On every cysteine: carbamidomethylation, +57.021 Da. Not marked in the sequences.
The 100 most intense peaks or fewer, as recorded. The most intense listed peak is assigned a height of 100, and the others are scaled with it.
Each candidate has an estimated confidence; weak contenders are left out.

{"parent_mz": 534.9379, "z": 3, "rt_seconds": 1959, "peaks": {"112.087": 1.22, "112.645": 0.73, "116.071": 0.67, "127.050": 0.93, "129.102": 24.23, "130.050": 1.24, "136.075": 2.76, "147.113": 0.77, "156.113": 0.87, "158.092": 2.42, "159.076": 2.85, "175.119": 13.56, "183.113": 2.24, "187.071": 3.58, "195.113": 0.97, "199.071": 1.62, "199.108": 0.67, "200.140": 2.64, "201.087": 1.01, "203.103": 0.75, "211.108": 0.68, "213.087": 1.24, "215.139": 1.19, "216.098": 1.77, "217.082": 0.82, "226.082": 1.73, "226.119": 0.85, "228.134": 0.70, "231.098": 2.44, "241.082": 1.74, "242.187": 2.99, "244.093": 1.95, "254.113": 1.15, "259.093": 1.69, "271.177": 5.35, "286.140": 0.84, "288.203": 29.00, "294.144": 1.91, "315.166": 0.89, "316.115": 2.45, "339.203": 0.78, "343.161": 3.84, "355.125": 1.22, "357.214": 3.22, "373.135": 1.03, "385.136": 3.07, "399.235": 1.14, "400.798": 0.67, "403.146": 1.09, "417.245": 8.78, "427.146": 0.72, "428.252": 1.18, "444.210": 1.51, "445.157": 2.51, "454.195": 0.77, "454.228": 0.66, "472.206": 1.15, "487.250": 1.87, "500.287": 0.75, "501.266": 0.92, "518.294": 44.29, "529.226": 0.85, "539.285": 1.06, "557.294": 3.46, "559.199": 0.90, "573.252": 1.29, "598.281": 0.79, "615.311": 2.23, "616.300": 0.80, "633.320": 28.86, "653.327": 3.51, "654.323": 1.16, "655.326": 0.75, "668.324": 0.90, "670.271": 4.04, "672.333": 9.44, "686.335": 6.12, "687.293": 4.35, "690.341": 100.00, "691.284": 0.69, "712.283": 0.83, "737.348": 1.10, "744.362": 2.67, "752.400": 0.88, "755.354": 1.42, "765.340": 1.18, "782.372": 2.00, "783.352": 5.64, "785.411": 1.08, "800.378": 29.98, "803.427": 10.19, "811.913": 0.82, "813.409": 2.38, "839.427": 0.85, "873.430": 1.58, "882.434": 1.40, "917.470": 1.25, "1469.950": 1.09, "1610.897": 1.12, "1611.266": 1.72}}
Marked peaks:
175.119 y1 +R
288.203 y2 +I
417.245 y3 +E
518.294 y4 +T
633.320 y5 +D
690.341 y6 +G
803.427 y7 +L
917.470 y8 +N
242.187 b2 +IK
357.214 b3 +D
428.252 b4 +A
557.294 b5 +E
686.335 b6 +E
800.378 b7 +N
158.092 y1-NH3
271.177 y2-NH3
399.235 y3-H2O
500.287 y4-H2O
501.266 y4-NH3
615.311 y5-H2O
616.300 y5-NH3
672.333 y6-H2O
785.411 y7-H2O
339.203 b3-H2O
539.285 b5-H2O
668.324 b6-H2O
782.372 b7-H2O
783.352 b7-NH3
159.076 internal DA-CO
187.071 internal DA
199.071 internal DT-H2O
200.140 internal NL-CO
201.087 internal AE
203.103 internal TE-CO
213.087 internal TE-H2O
216.098 internal EN-CO
217.082 internal DT
226.082 internal EN-H2O
228.134 internal NL
231.098 internal TE
241.082 internal EE-H2O
244.093 internal EN
259.093 internal EE
286.140 internal LGD
315.166 internal KDA
316.115 internal DAE
355.125 internal EEN-H2O
373.135 internal EEN
403.146 internal GDTE
444.210 internal KDAE
445.157 internal DAEE
112.087 immonium R-NH3
Best hit: IKDAEENLGDTEIR, probability 0.95
Modifications: none | Calculated monoisotopic mass: 1601.7897 Da | Bonds covered: 12 of 13 | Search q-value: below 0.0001 | Taxon: Schistosoma mansoni

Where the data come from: The analysed material came from Schistosoma mansoni. Recorded for this sample: material: esophageal fragment; time: adult, 45 days after mouse infection. Proteins were proteolysed with trypsin.